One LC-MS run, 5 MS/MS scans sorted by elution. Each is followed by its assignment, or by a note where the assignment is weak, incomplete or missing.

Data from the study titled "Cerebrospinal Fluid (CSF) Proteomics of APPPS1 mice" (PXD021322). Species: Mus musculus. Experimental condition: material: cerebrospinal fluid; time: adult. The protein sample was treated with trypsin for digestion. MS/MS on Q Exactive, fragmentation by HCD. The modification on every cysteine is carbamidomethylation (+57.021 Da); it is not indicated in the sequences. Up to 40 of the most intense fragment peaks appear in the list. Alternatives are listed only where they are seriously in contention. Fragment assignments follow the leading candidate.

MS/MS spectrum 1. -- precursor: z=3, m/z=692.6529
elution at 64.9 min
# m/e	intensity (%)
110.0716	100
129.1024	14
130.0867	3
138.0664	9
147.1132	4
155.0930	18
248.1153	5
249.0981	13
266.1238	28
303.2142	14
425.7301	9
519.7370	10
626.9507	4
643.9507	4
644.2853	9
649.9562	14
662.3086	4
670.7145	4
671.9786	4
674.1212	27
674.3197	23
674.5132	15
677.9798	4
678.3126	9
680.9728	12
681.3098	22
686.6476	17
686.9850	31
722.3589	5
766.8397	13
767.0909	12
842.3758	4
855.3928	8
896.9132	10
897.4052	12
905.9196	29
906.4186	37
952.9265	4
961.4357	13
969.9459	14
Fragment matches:
| m/z | ion |
|---|---|
| 147.1132 | y1 |
| 855.3928 | y15++ |
| 905.9196 | y16++ |
| 969.9459 | y17++ |
| 266.1238 | b2 |
| 519.7370 | b9++ |
| 129.1024 | y1-H2O |
| 130.0867 | y1-NH3 |
| 896.9132 | y16-H2O++ |
| 897.4052 | y16-NH3++ |
| 961.4357 | y17-NH3++ |
| 248.1153 | b2-H2O |
| 249.0981 | b2-NH3 |
| 686.6476 | p-H2O+++ |
| 686.9850 | p-NH3+++ |
| 110.0716 | H immonium |
| 906.4186 | y16++ isotope |
Peptide: HQTVLDNTEGKNPAEWAK and a calcium ion in place of two protons (+37.947 Da), position not fixed by the fragments [possible, 40%]

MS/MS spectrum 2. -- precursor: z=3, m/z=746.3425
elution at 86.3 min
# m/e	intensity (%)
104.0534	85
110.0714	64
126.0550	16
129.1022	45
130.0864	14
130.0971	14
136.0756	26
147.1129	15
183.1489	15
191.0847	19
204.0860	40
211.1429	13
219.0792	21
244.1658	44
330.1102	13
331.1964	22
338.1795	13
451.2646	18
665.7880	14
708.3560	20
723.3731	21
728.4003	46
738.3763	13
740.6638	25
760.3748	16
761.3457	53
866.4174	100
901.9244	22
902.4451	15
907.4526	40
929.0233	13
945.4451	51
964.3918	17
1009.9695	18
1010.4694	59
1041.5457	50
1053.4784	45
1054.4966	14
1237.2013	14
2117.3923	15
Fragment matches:
| m/z | ion |
|---|---|
| 147.1129 | y1 |
| 244.1658 | y2 |
| 331.1964 | y3 |
| 760.3748 | y8 |
| 907.4526 | y9 |
| 761.3457 | y14++ |
| 866.4174 | y16++ |
| 901.9244 | y17++ |
| 945.4451 | y18++ |
| 1009.9695 | y19++ |
| 1053.4784 | y20++ |
| 219.0792 | b2 |
| 964.3918 | b9 |
| 665.7880 | b12++ |
| 129.1022 | y1-H2O |
| 130.0864 | y1-NH3 |
| 330.1102 | b3-H2O |
| 191.0847 | a2 |
| 740.6638 | p-NH3+++ |
| 183.1489 | internal PL-CO |
| 211.1429 | internal PL |
| 104.0534 | M immonium |
| 110.0714 | H immonium |
Peptide: MSESAPLPETHQFGEGVSSPK and a sodium ion in place of a proton (+21.982 Da), position not fixed by the fragments [probable, 90%]
Protein match: Neurosecretory protein VGF (Vgf, Q0VGU4)

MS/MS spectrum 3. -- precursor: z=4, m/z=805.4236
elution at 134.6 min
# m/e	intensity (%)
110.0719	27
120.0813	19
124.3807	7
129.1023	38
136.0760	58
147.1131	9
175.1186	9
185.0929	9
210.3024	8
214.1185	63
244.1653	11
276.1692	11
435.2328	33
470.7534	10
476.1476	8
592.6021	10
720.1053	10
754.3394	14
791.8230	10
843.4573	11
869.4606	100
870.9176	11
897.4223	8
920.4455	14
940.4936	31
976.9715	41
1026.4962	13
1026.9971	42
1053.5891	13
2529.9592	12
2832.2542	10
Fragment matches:
| m/z | ion |
|---|---|
| 147.1131 | y1 |
| 869.4606 | y8 |
| 435.2328 | y8++ |
| 940.4936 | y9 |
| 470.7534 | y9++ |
| 1053.5891 | y10 |
| 214.1185 | b2 |
| 976.9715 | b18++ |
| 1026.4962 | b19++ |
| 129.1023 | y1-H2O |
| 110.0719 | H immonium |
| 120.0813 | F immonium |
| 1026.9971 | b19++ isotope |
Peptide: VNVGDPTSQHGKEFLVEDVIIAPGFNVHAK selected as M+1 [possible, 60%]

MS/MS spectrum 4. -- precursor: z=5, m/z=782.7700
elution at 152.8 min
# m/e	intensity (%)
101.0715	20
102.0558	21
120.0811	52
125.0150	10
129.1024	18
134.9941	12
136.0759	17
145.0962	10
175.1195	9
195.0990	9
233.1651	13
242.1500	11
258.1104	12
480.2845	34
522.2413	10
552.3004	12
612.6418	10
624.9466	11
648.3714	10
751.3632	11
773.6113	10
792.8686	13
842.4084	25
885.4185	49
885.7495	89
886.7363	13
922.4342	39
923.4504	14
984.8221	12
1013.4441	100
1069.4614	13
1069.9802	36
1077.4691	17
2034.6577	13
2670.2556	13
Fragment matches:
| m/z | ion |
|---|---|
| 175.1195 | y1 |
| 1077.4691 | y10 |
| 792.8686 | y14++ |
| 842.4084 | y22+++ |
| 885.4185 | y23+++ |
| 480.2845 | b5 |
| 1013.4441 | b10 |
| 101.0715 | Q immonium |
| 102.0558 | E immonium |
| 885.7495 | y23+++ isotope |
Peptide: VPSPVSSEDDLQEEEQLEQAIKEHLGPGSSQEMER selected as M+2 [possible, 55%]

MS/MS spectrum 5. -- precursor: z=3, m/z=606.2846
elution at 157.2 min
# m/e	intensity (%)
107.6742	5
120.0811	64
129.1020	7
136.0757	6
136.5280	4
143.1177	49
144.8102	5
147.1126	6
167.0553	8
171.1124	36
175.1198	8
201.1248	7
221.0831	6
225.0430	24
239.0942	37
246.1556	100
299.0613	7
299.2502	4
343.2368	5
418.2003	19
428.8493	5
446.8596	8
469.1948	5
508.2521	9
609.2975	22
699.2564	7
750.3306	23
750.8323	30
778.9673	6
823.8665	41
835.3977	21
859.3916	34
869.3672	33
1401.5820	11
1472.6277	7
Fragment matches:
| m/z | ion |
|---|---|
| 175.1198 | y1 |
| 246.1556 | y2 |
| 508.2521 | y4 |
| 609.2975 | y5 |
| 835.3977 | y7 |
| 418.2003 | y7++ |
| 750.3306 | y13++ |
| 823.8665 | y14++ |
| 859.3916 | y15++ |
| 171.1124 | b2 |
| 869.3672 | b8 |
| 143.1177 | a2 |
| 120.0811 | F immonium |
| 750.8323 | y13++ isotope |
Peptide: VAFGEDIDLPETFDAR with a sodium ion in place of a proton (+21.982 Da); the site is not settled [probable, 90%]
Protein match: Cathepsin B (Ctsb, P10605)